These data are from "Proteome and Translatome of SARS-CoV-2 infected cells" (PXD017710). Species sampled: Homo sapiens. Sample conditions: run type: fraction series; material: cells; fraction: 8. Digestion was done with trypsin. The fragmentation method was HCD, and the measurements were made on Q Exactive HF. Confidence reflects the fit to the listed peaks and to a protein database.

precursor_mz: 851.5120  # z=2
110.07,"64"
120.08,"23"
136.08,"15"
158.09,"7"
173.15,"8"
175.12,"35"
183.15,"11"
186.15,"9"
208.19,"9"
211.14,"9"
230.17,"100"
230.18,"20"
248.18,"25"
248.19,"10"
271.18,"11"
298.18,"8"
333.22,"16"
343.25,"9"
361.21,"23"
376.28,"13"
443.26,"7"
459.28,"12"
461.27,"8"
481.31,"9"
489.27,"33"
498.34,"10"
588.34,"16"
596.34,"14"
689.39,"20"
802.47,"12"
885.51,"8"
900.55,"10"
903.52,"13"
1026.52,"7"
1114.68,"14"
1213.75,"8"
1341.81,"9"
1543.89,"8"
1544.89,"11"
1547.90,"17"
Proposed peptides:
1. (+229.16)-MQVTITLTSPIIR (confident, 99%)
Calculated monoisotopic mass: 1701.0062 Da
Fragment ions:
y1-NH3	158.09
y1	175.12
cleaved tag	230.17
y2-NH3	271.18
int. SPI	298.18
a1	333.22
b1	361.21
a2	461.27
y4-NH3	481.31
b2	489.27
y4	498.34
b3	588.34
b4	689.39
b5	802.47
b6-H2O	885.51
y8	900.55
b6	903.52
y10	1114.68
y11	1213.75
y12	1341.81